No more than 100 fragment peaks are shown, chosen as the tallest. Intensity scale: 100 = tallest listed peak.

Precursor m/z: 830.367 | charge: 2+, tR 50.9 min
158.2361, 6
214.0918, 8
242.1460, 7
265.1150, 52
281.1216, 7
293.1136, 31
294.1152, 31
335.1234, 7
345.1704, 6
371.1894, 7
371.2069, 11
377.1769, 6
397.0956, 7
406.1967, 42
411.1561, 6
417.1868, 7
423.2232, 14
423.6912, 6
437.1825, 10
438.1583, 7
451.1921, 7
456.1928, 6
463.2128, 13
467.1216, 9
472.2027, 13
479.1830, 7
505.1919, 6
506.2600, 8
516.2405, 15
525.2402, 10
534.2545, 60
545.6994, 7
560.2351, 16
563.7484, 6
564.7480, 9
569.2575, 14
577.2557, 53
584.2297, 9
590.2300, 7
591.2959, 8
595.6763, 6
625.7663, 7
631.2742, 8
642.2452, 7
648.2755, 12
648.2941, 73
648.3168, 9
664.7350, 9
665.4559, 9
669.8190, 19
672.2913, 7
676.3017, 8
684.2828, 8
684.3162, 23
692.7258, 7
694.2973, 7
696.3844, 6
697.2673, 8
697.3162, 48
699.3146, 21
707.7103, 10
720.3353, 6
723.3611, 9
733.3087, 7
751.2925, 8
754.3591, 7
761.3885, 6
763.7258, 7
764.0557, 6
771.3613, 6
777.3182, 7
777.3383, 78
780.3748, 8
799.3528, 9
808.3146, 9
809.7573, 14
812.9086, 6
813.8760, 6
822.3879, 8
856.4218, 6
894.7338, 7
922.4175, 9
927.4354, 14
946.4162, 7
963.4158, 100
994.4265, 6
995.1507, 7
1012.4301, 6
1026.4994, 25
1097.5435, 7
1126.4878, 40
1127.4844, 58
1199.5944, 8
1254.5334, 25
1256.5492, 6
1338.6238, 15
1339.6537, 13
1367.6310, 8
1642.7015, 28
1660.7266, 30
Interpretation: YELQYWEANSDNK
Est. probability: 0.99
Competing matches: none
Modified residues: none | Molecular formula: C74H102N18O26 | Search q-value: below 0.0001 | Precursor neutral mass: 1658.719 Da
Peak assignments:
265.12	a2
293.11	b2
371.19	internal-ELQ
406.20	b3
463.21	y4
506.26	a4
516.24	b4-H2O
534.25	b4
560.24	y5-NH3
563.75	y9^2+
577.26	y5
591.30	internal-LQYW
631.27	y6-NH3
648.29	y6
684.32	y11^2+
697.32	b5
777.34	y7
963.42	y8
994.43	b7-H2O
1012.43	b7
1126.49	y9
1254.53	y10
1367.63	y11

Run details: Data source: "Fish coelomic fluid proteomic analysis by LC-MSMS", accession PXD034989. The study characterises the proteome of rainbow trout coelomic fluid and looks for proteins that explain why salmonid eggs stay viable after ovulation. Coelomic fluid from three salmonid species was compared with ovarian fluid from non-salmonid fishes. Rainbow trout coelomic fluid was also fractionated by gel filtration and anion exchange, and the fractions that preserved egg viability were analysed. Proteolysis was carried out with trypsin. The mass spectrometer used for acquisition was timsTOF Pro.